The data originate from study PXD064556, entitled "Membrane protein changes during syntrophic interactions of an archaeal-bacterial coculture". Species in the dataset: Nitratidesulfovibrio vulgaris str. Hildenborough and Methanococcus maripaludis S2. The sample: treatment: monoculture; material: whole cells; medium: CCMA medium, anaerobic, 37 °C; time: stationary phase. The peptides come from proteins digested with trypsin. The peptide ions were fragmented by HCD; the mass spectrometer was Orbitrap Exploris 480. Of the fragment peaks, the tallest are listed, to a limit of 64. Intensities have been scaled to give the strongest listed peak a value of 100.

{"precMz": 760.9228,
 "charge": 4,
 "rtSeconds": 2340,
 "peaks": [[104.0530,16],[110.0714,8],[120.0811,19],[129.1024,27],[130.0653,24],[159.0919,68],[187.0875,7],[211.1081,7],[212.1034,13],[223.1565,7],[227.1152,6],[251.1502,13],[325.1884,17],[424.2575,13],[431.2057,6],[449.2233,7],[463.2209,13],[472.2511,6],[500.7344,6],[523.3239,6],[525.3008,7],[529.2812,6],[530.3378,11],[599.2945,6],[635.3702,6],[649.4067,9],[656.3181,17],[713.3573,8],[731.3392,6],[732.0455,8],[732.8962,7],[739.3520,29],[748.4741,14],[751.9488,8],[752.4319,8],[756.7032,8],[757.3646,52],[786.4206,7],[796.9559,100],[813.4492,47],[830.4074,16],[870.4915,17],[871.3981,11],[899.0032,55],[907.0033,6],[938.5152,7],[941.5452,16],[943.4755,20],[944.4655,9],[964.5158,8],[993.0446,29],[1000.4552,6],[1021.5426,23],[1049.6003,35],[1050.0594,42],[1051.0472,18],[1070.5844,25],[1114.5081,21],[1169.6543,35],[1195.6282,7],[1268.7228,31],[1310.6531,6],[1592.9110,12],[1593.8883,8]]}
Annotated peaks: 104.0530 = Imm-M | 110.0714 = Imm-H | 120.0811 = Imm-F | 129.1024 = y1-18 | 211.1081 = b2-17 | 472.2511 = b8^2+ | 525.3008 = y9^2+ | 649.4067 = y5 | 731.3392 = b6 | 732.0455 = b20^3+ | 748.4741 = y6 | 786.4206 = y14^2+ | 830.4074 = b7 | 907.0033 = y16^2+ | 938.5152 = y25^3+ | 993.0446 = y18^2+ | 1049.6003 = y9
Peptide call: INKDMEVLLTAIKHDNGVSDVVNFIKK, probability 90%
Modifications: none | Formula: C135H226N36O41S | Calculated mass: 3039.6427 Da | Precursor mass error: +6.4 ppm | Share of listed intensity explained: 20% | Bonds covered: 11 of 26 | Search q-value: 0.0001 | From protein: ATP/GTP-binding site motif A (P-loop):HypB/UreG, nucleotide-binding:Hydrogenase accessory protein HypB (MMP1520, Q6LX33) | Precursor neutral mass: 3039.662 Da | Order taken from the database: I1-N2, K3-E6, T10-A11, I12-K13, H14-V18, S19-D20, N23-K27